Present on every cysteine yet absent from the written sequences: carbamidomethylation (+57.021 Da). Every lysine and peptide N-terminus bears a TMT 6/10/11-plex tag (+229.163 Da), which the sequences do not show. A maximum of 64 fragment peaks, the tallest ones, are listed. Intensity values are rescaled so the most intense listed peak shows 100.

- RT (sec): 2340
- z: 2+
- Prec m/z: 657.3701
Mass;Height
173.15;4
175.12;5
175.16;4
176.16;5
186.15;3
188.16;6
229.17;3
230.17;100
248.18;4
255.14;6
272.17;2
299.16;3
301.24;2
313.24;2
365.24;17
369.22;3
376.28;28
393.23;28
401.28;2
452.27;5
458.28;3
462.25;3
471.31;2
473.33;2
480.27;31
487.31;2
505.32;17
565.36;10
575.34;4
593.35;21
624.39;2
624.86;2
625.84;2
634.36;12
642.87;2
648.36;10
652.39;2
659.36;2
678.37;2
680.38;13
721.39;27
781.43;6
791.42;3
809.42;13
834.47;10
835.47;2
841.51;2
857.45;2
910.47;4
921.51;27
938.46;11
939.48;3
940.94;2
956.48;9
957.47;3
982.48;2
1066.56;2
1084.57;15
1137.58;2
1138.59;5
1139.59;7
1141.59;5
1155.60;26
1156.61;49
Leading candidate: YSISEEK [high]
Modified residues: only the fixed ones; Elemental formula: C53[13C]8H98N10[15N]2O19; Monoisotopic mass: 1312.7280 Da; Error: -1.8 ppm; Organism: Mus musculus
Marked peaks: 376.28 = y1 +K; 505.32 = y2 +E; 634.36 = y3 +E; 721.39 = y4 +S; 834.47 = y5 +I; 921.51 = y6 +S; 393.23 = b1 +Y; 480.27 = b2 +S; 593.35 = b3 +I; 680.38 = b4 +S; 809.42 = b5 +E; 938.46 = b6 +E; 487.31 = y2-H2O; 462.25 = b2-H2O; 575.34 = b3-H2O; 791.42 = b5-H2O; 365.24 = a1; 452.27 = a2; 565.36 = a3; 652.39 = a4; 781.43 = a5; 910.47 = a6; 648.36 = prec-H2O++; 230.17 = intact tag

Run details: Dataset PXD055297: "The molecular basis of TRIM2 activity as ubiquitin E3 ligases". Species listed for the study: Homo sapiens and Mus musculus. Experimental condition: method: TMT isobaric labelling, high pH reversed-phase fractionation, nanoLC-MS/MS DDA; fraction: fraction 10. Proteolysis: trypsin. The fragmentation method was HCD.